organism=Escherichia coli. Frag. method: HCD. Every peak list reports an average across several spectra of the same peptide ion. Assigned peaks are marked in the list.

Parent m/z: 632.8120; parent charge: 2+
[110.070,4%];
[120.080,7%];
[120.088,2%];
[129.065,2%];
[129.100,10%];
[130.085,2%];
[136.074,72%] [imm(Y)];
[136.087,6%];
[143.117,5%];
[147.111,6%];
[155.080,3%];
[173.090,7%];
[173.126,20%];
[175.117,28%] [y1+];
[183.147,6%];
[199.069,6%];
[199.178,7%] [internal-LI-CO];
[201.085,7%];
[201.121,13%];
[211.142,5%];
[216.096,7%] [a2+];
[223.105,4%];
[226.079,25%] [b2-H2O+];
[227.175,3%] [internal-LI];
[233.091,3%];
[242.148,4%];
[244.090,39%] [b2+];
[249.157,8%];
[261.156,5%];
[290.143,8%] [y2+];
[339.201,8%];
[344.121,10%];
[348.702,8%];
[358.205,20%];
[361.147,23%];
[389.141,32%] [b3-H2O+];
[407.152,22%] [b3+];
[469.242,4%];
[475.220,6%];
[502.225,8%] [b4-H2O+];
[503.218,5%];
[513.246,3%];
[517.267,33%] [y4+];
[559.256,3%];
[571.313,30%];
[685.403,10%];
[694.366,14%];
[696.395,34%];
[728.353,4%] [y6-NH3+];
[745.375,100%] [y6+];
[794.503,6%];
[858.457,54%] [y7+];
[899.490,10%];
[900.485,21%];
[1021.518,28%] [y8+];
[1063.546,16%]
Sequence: ENYLIDNLDR [0.99]
Mods: none
Calculated monoisotopic mass: 1263.6095 Da
Species: Escherichia coli
Stretches of unproven order: E1-N2, I5-D6, N7-L8